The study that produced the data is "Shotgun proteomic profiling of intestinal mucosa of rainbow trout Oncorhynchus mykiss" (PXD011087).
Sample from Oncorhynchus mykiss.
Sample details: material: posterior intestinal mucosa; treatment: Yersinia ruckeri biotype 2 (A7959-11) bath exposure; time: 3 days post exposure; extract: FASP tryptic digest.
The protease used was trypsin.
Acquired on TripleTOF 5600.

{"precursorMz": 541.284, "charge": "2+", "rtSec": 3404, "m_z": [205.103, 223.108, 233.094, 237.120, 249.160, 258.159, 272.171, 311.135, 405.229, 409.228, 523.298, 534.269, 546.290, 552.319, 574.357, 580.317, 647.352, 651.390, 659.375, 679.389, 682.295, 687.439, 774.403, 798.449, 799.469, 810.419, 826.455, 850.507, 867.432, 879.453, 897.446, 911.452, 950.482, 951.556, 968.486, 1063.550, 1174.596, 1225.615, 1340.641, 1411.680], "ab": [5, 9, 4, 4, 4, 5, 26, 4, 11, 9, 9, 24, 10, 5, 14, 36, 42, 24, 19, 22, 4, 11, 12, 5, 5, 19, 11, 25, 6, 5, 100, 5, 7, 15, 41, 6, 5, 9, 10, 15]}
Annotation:
405.229,y3
534.269,y4
647.352,y5
810.419,y6
897.446,y7
950.482,y8-H2O
968.486,y8
First choice: LASYLEMVR
Confidence: 0.90
Formula: C48H80N12O14S
Monoisotopic mass: 1080.5638 Da
Matched intensity: 40%
Bonds covered: 6 of 8
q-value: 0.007
Observed mass: 1080.553 Da
Residues whose order the peaks leave open: M7-R9